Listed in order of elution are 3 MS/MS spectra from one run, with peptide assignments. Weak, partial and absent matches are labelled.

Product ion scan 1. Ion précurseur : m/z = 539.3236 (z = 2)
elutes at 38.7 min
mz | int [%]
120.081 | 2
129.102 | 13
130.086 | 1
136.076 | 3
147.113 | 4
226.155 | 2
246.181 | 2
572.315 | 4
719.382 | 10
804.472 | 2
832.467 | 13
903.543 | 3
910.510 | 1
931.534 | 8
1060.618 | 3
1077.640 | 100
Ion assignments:
147.113	y1 +K
246.181	y2 +V
572.315	b5
719.382	b6 +F
832.467	b7 +L
931.534	b8 +V
129.102	y1-H2O
130.086	y1-NH3
804.472	a7
903.543	a8
1077.640	prec
120.081	imm(F)
Sequence: LSRSQFLVK
Conf.: 0.95
Calculated mass: 1076.6342 Da; Bond coverage: 4 of 8; Protein: RAD9, HUS1, RAD1-interacting nuclear orphan protein 1 (RHNO1, Q9BSD3); Neutral mass: 1076.633 Da

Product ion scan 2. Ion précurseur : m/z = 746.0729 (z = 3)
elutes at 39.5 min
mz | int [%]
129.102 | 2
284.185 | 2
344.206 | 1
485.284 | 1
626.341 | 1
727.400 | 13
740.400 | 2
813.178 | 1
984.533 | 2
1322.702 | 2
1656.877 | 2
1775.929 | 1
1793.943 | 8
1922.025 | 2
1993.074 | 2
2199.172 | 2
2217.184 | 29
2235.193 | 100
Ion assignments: none made
Sequence: not identified
Neutral mass: 2235.197 Da

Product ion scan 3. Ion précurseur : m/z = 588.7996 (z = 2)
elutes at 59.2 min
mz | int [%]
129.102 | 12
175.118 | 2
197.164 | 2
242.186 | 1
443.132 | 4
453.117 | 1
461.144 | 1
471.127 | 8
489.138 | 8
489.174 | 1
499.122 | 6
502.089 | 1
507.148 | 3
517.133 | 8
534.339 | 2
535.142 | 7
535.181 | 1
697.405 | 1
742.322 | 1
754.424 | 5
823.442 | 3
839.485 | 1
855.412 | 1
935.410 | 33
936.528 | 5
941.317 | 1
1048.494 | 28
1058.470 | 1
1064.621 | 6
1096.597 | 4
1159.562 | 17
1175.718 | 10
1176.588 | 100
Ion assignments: none made
Sequence: unassigned
Neutral mass: 1175.585 Da

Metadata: Derived from Homo sapiens. Immunopeptidomics of the Jurkat T-cell leukemia line, in which HLA class I peptides were isolated after cell lysis with different detergents at concentrations above or below their critical micelle concentration. The data serve to test a computational pipeline that refines peptide-spectrum assignment using the HLA allele binding specificities of the cell line. The sample: strain: Jurkat; material: cells; health: T-cell acute lymphoblastic leukemia; treatment: lysis with sodium deoxycholate; dose: 0.25% (w/v); extract: HLA class I immunoprecipitation (W6/32); fraction: pooled odd fractions. Digestion enzyme: none used. Spectra from Orbitrap Fusion Lumos.